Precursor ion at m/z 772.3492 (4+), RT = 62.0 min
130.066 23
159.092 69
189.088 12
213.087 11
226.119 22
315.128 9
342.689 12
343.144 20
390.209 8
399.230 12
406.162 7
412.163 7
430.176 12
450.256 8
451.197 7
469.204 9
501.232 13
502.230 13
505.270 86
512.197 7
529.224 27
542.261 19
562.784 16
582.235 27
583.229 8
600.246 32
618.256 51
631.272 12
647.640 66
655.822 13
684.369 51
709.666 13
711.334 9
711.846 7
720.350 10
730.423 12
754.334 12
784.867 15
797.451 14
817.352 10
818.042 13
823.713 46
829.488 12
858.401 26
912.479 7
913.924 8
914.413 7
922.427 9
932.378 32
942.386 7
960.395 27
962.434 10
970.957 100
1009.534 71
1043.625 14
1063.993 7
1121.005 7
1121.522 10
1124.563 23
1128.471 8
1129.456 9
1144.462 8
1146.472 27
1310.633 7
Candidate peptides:
#1 STSGPGMPMNWPQFEEWN[Deamidated]PDLPHTTTK (prob. 99%)
Modified residues: deamidation on N18
Molecular formula: C137H196N34O44S2
Matched intensity: 80%
Protein match: Protein kinase C and casein kinase substrate in neurons protein 1 (PACSIN1, Q9BY11)
Location: 289-315
Fragment matches: 159.09 -> immonium W | 189.09 -> b2 | 213.09 -> internal-N[Deamidated]P | 226.12 -> internal-PQ | 315.13 -> b4-H2O | 342.69 -> y6++ | 343.14 -> internal-PMN | 399.23 -> y7++ | 406.16 -> internal-FEE | 450.26 -> y4 | 469.20 -> b6-H2O | 502.23 -> internal-PQFE | 505.27 -> y9++ | 529.22 -> internal-PMNW | 562.78 -> y10++ | 600.25 -> b7-H2O | 618.26 -> b7 | 631.27 -> internal-PQFEE | 647.64 -> y16+++ | 655.82 -> y11++ | 684.37 -> y6 | 709.67 -> y17+++ | 711.33 -> y12-H2O++ | 720.35 -> y12++ | 754.33 -> internal-PMNWPQ | 784.87 -> y13++ | 797.45 -> y7 | 817.35 -> internal-PQFEEW | 823.71 -> y20+++ | 858.40 -> y14++ | 912.48 -> y8 | 913.92 -> y15-NH3++ | 922.43 -> y15++ | 942.39 -> b10-H2O | 960.40 -> b10 | 962.43 -> y16-NH3++ | 970.96 -> y16++ | 1009.53 -> y9 | 1063.99 -> y17++ | 1124.56 -> y10 | 1128.47 -> b11-H2O | 1129.46 -> b11-NH3 | 1146.47 -> b11 | 1310.63 -> y11

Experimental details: Origin (species): Homo sapiens. Enzyme: trypsin. Fragmentation: HCD.